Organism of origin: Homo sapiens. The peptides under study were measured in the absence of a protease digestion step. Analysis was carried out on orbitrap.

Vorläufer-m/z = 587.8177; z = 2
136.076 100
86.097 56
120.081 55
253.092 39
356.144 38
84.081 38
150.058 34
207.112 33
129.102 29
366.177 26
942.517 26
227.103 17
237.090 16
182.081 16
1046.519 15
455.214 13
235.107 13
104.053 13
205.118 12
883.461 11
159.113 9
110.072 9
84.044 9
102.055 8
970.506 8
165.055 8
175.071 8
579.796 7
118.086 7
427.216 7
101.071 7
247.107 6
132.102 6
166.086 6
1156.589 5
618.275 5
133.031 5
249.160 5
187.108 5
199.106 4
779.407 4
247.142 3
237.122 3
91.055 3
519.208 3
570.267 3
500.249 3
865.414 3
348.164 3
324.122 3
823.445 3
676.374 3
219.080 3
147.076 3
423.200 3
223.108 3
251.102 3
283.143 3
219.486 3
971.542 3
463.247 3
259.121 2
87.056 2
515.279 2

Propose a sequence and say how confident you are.
KYLRDFFSV [high]

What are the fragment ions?
- 84.081: immonium K-NH3
- 86.097: immonium L/I
- 118.086: y1
- 120.081: immonium F
- 136.076: immonium Y
- 187.108: y2-H2O
- 205.118: y2
- 676.374: b5
- 823.445: b6
- 883.461: y7
- 942.517: a7
- 970.506: b7
- 1046.519: y8

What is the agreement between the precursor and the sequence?
Calc. m/z 587.8164, error +2.2 ppm.